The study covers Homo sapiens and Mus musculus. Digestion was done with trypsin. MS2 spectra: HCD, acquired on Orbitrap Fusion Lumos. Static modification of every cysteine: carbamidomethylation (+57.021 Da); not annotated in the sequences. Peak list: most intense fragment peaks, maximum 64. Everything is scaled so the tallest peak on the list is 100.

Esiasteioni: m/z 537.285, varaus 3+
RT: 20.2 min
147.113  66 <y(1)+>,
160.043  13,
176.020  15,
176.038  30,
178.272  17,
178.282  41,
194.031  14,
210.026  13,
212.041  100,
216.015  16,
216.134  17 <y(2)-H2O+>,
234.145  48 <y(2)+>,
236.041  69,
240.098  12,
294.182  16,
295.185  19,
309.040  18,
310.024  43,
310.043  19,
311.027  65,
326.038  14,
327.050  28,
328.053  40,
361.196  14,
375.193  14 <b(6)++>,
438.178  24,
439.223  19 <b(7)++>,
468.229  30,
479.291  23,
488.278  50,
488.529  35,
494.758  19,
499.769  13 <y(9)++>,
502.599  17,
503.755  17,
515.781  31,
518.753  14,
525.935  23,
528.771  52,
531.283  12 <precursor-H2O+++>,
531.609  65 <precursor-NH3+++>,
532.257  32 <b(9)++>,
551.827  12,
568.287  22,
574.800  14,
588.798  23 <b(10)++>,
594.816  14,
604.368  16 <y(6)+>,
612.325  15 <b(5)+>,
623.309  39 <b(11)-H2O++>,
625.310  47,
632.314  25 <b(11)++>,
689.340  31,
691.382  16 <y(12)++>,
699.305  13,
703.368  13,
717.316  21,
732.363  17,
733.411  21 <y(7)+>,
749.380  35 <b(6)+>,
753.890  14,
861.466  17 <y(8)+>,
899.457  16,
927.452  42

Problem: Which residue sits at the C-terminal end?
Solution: Lysine, K.

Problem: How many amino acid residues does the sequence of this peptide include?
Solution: Number of residues: 14.

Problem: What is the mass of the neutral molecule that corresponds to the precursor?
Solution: 1608.833 Da, which is the difference m/z − 1.00728 multiplied by 3.

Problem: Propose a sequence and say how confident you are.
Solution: NNQRVHQEGLSLSK
Certainty: very high

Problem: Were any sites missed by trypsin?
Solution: Missed cleavages: 1; C-terminal to R4.

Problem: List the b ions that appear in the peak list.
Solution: b5, b6, b7, b9, b10 and b11.

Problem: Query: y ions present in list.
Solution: y1, y2, y6, y7, y8, y9 and y12.